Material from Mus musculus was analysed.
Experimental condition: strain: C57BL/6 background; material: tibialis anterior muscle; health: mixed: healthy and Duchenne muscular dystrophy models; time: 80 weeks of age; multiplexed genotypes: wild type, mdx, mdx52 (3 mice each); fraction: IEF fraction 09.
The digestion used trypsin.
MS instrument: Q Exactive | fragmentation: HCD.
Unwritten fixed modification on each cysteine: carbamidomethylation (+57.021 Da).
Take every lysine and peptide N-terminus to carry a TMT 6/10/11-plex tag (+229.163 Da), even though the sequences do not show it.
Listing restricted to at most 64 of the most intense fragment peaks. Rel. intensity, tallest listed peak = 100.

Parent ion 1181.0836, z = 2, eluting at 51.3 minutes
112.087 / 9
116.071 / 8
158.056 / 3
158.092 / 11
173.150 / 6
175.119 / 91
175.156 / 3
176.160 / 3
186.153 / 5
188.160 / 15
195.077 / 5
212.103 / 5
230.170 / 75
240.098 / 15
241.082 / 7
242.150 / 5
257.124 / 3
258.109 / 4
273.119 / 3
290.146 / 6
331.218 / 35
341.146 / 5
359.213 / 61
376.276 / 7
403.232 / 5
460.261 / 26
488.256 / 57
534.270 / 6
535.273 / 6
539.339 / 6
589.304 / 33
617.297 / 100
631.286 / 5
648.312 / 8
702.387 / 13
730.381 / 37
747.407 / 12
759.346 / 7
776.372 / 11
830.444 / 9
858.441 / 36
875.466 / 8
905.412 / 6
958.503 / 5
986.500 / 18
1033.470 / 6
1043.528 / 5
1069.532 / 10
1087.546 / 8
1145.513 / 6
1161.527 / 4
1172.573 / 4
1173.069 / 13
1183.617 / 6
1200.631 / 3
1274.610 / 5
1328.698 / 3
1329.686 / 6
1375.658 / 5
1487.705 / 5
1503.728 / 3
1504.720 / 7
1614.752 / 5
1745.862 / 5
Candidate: EEELQQTLQQEQNMLDR
Match confidence: 99%
Modifications: only the fixed ones | Molecular formula: C94[13C]4H162N27[15N]O37S | Monoisotopic mass: 2360.1481 Da | Share of listed intensity explained: 83% | Bonds covered: 16 of 16 | Neutral mass: 2360.153 Da
Marked peaks:
imm. R-NH3: 112.087
y(1)-NH3: 158.092
y(1): 175.119
cleaved tag: 230.170
internal-QE-H2O: 240.098
internal-LQ: 242.150
internal-QQ: 257.124
internal-QE: 258.109
y(2)-NH3: 273.119
y(2): 290.146
a(1): 331.218
b(1): 359.213
y(3): 403.232
a(2): 460.261
b(2): 488.256
y(4): 534.270
a(3): 589.304
b(3): 617.297
y(5)-NH3: 631.286
y(5): 648.312
a(4): 702.387
b(4): 730.381
y(6)-NH3: 759.346
y(6): 776.372
a(5): 830.444
b(5): 858.441
y(7): 905.412
a(6): 958.503
b(6): 986.500
y(8): 1033.470
b(7)-H2O: 1069.532
b(7): 1087.546
y(9): 1161.527
prec-NH3²⁺: 1172.573
b(8): 1200.631
y(10): 1274.610
b(9): 1328.698
y(11): 1375.658
y(12): 1503.728
y(13)-NH3: 1614.752